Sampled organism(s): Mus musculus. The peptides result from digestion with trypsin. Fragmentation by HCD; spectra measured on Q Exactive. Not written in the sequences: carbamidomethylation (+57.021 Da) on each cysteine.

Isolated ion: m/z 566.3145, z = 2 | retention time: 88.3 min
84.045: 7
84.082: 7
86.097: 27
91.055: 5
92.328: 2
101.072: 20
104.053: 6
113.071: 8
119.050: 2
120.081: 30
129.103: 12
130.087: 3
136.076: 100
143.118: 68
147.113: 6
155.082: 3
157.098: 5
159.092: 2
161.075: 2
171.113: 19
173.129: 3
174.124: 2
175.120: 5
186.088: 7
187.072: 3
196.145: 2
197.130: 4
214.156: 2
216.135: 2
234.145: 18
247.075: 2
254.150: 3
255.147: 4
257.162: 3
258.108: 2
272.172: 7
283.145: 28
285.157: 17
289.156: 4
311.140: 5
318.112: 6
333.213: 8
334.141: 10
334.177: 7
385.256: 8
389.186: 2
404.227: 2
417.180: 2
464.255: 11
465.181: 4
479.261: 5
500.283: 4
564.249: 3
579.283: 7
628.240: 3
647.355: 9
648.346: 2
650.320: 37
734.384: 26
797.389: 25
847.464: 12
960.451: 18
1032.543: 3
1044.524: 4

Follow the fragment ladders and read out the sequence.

A precursor at m/z 566.3145 with charge 2+ means a neutral mass of 1130.614 Da.

y series (read from the C-terminus; start 19.018, water plus a proton):
y1 175.120: +156.102 = R
y2 272.172: +97.052 = P
y3 385.256: +113.084 = L/I
y4 500.283: +115.027 = D
y5 647.355: +147.072 = F
y6 734.384: +87.029 = S
y7 847.464: +113.080 = L/I
y9 1032.543: +185.079 = a gap (could be A + N, or G + Q, in either order)
MH+ exceeds the last y ion by 99.08, corresponding to V

Start at 1.007 (a proton) and follow the b series from the N-terminus:
b? 157.098: +156.091 = a gap (could be R, or G + V, in either order)
b? 285.157: +128.059 = Q

From b 157.098, y 1032.543 and the neutral mass: 57.01 = G

Record: peptide VGQISFDLPR, matched; mass 1130.608 Da, calculated. The mass differences alone cannot distinguish L from I.

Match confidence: firm
Interpreted peaks: y1 at 175.120, y2 at 272.172, y3 at 385.256, y4 at 500.283, y5 at 647.355, y6 at 734.384, y7 at 847.464, y9 at 1032.543, b2 at 157.098, b3 at 285.157, y2-NH3 at 255.147, y8-H2O++ at 479.261, a2 at 129.103, a3 at 257.162, imm. Q-NH3 at 84.045, imm. L/I at 86.097, imm. Q at 101.072, imm. F at 120.081
Likely interfering peptide: GIYFADMVSK, charge 2, m/z 565.78; its peaks: y1 at 147.113, b2 at 171.113, y2 at 234.145, y3 at 333.213, b3 at 334.177, y4 at 464.255, y5 at 579.283, y6 at 650.320, y7 at 797.389, y8 at 960.451